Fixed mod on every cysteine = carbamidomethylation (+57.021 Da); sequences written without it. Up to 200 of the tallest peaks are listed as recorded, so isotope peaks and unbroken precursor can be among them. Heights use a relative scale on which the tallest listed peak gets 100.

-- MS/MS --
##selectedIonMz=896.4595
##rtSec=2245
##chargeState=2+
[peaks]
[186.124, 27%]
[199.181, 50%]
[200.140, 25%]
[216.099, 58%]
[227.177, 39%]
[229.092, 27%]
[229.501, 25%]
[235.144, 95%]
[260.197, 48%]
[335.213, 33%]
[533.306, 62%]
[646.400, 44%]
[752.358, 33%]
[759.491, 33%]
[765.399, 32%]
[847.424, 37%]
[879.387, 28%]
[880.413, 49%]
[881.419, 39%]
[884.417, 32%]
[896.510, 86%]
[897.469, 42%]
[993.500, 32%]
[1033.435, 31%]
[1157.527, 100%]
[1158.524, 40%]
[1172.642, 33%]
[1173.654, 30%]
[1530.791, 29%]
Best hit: VYNNEEFHILCLLK
Assignment confidence: strong
PTMs: only the fixed ones | Chemical formula: C82H126N20O23S | Precursor mass error: +1.1 ppm | Share of listed intensity explained: 33% | Bonds covered: 6 of 13 | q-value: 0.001
Marked peaks: {"235.144": "a2", "260.197": "y2", "533.306": "y4", "646.400": "y5", "759.491": "y6", "765.399": "y12(2+)", "1033.435": "b8", "1172.642": "y9", "1173.654": "y9 13C"}

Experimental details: The sample: organism: Plasmodium falciparum; strain: NF54; extract: streptavidin pull-down of biotinylated proteins; method: nanoLC-MS/MS Orbitrap Exploris 480 DDA positive mode. The protease here was trypsin. The method of fragmentation was HCD.